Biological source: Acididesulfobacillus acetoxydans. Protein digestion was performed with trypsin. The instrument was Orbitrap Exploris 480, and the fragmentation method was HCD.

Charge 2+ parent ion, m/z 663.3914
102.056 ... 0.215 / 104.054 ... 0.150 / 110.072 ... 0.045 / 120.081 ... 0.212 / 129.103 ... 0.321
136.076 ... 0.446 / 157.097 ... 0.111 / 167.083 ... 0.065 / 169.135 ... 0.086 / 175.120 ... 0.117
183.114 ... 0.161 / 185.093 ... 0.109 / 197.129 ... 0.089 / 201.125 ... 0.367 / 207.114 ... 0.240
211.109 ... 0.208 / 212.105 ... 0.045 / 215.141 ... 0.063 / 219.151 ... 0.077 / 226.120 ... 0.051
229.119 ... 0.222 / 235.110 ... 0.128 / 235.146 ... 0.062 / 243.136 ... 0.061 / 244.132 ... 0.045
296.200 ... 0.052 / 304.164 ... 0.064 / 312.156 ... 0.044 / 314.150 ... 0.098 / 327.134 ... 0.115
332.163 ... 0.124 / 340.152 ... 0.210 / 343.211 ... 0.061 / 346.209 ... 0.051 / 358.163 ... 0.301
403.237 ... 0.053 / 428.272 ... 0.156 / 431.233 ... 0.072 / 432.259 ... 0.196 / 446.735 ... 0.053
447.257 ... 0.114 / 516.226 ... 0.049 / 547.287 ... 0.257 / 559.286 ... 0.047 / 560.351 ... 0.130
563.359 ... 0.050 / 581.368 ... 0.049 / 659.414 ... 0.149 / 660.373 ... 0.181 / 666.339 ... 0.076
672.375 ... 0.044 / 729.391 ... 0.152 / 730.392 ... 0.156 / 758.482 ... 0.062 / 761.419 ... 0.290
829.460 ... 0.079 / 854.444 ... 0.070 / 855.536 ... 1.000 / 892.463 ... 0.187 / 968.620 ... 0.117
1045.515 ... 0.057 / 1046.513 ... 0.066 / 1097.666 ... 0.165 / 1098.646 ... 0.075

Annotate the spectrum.
y3 +AQK: 346.209
y4 +T: 447.257
y5 +L: 560.351
y6 +V: 659.414
y7 +V: 758.482
y8 +P: 855.536
y8 2+: 428.272
y9 +L: 968.620
y10 +E: 1097.666
b2 +EV: 229.119
b3 +E: 358.163
y1-H2O: 129.103
b2-H2O: 211.109
b3-H2O: 340.152
a1: 102.056
a2: 201.125
internal-PVV: 296.200
internal-PVVLTA: 581.368

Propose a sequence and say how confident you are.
{"EVELPVVLTAQK": "near certain"}